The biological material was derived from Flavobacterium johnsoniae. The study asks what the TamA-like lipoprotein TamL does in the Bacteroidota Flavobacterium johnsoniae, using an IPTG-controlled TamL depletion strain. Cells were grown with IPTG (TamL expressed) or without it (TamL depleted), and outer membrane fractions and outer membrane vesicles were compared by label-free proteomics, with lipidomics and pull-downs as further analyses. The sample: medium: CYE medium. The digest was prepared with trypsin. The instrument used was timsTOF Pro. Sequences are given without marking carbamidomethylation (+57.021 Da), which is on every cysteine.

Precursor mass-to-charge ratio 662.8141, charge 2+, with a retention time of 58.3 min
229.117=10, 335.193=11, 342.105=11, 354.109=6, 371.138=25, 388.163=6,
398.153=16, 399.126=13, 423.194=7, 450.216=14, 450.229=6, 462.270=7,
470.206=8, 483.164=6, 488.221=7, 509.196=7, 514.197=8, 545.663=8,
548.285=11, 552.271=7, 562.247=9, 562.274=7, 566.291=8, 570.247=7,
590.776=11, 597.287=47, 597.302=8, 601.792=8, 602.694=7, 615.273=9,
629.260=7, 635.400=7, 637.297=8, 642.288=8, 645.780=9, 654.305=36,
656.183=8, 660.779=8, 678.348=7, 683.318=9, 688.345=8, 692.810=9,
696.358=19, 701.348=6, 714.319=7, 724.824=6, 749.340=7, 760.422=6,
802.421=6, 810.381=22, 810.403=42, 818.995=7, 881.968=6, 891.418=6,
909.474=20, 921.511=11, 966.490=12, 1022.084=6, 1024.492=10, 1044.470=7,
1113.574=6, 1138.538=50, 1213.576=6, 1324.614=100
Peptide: WN(deam)GGVNVFDTSK
Estimated probability: 90%
Mods: deamidation on N2; Chemical formula: C59H85N15O20; Theoretical neutral mass: 1323.6095 Da; Intensity explained: 50%; Backbone bonds with an ion: 8 of 11; Source protein: MFS transporter, FHS family, L-fucose permease (SAMN05444388_10234, A0A1M6XT79); Protein's organism: Flavobacterium johnsoniae; Residues whose order the peaks leave open: N2-G3, T10-K12
Annotated peaks: 335.193: y3; 342.105: b3-NH3; 398.153: b4-H2O; 399.126: b4-NH3; 450.216: y4; 597.287: y5; 629.260: b6; 654.305: precursor-NH3++; 678.348: y6-H2O; 696.358: y6; 810.403: y7; 909.474: y8; 966.490: y9; 1138.538: y11; 1324.614: precursor